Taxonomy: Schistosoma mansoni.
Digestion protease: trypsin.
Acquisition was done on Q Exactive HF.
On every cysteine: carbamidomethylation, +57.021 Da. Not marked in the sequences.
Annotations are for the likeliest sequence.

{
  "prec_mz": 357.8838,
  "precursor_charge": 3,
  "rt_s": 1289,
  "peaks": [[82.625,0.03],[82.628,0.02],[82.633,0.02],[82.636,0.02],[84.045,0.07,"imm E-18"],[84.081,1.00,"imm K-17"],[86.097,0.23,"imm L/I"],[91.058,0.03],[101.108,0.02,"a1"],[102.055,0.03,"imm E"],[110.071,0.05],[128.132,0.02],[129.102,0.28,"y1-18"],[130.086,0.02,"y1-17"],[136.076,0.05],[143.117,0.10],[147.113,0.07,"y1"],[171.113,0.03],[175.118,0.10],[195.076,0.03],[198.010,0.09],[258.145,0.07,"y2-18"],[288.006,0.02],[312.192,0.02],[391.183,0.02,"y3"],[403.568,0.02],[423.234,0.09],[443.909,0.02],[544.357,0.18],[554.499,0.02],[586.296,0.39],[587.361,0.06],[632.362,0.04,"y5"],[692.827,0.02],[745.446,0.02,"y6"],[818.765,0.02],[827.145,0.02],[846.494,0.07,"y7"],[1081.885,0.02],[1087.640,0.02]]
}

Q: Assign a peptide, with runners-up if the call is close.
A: KPTLLKDEK
Estimated confidence: almost certain

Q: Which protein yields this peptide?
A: Fer-1-related (A0A5K4EP01), residues 828 to 836 (shared; other genes: 4).

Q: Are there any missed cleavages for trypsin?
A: 1 skipped, after K6.

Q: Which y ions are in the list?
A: y1, y3, y5, y6 and y7.